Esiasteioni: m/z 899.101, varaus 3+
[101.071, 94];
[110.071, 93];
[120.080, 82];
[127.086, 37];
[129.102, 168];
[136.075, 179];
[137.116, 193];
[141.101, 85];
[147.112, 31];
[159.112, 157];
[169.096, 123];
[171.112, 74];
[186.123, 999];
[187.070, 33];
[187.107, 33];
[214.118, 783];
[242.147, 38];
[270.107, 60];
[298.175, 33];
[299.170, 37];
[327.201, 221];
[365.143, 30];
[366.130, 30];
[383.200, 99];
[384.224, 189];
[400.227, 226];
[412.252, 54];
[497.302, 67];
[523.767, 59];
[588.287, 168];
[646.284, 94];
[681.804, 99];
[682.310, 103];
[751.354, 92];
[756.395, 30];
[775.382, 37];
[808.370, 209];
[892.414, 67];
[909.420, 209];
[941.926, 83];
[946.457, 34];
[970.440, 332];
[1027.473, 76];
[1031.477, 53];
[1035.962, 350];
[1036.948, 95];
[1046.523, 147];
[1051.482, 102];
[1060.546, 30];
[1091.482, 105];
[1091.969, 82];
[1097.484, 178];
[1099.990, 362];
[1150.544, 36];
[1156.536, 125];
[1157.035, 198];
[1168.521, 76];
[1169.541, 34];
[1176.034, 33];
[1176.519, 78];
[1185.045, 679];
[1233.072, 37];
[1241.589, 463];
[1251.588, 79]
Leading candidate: NVIGLQMGTNRGASQAGMTGYGMPRQ [99%]
Modified residues: none; Formula: C110H183N37O36S3; From protein: Transgelin-2 (TAGLN2, P37802); Position in protein: 172-197; Protein's organism: Homo sapiens; Neutral mass: 2694.281 Da
Interpreted peaks: 400.227 y3+, 588.287 y5+, 751.354 y6+, 808.370 y7+, 909.420 y8+, 1097.484 y10+, 1168.521 y11+, 941.926 y18++, 970.440 y19++, 1035.962 y20++, 1099.990 y21++, 1156.536 y22++, 1185.045 y23++, 1241.589 y24++, 214.118 b2+, 327.201 b3+, 384.224 b4+, 497.302 b5+, 756.395 b7+, 383.200 y3-NH3+, 1091.482 y21-NH3++, 1176.034 y23-H2O++, 1176.519 y23-NH3++, 1233.072 y24-NH3++, 186.123 a2+, 171.112 int IG, 242.147 int LQ, 299.170 int GLQ, 412.252 int IGLQ, 101.071 Q immonium, 136.075 Y immonium, 1157.035 y22++ isotope

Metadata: Taxonomy: Homo sapiens. Sample details: material: cell lysate; method: SILAC, Q Exactive; silac pair: MCF-10A vs MCF-7. The spectra were recorded with HCD fragmentation.